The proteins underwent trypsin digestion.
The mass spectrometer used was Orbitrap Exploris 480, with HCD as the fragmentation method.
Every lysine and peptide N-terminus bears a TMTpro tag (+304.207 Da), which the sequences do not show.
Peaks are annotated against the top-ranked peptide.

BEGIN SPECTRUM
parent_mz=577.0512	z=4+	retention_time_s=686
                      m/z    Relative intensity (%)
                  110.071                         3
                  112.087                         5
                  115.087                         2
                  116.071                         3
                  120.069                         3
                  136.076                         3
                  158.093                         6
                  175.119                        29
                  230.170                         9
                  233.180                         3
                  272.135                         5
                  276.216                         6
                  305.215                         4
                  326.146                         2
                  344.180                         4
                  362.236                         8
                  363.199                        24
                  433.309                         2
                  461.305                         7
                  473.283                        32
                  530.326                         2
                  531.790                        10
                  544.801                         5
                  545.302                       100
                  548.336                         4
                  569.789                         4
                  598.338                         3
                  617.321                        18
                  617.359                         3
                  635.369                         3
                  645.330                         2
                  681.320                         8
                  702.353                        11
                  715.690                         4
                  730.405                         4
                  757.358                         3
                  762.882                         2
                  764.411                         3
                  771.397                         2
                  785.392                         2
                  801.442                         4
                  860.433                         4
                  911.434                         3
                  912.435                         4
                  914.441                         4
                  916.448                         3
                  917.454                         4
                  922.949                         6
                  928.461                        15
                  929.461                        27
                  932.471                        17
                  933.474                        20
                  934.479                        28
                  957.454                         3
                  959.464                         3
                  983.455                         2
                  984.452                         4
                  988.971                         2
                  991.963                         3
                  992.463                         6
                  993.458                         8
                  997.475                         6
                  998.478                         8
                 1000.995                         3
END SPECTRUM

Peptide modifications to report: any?
Modifications to report: none.

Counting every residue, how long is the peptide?
16 residues in total.

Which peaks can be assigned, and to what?
112.09 (R-NH3 immonium) | 158.09 (y1-NH3+) | 175.12 (y1+) | 305.22 (intact tag) | 362.24 (b1+) | 363.20 (y3+) | 433.31 (a2+) | 461.31 (b2+) | 530.33 (b3-H2O+) | 548.34 (b3+) | 598.34 (y7++) | 617.36 (b4-H2O+) | 635.37 (b4+) | 762.88 (y11-NH3++) | 764.41 (b5+) | 771.40 (y11++) | 914.44 (y14-NH3++) | 922.95 (y14++)

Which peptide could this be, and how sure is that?
GVSSESSGDREKDSTR
Certainty: 99%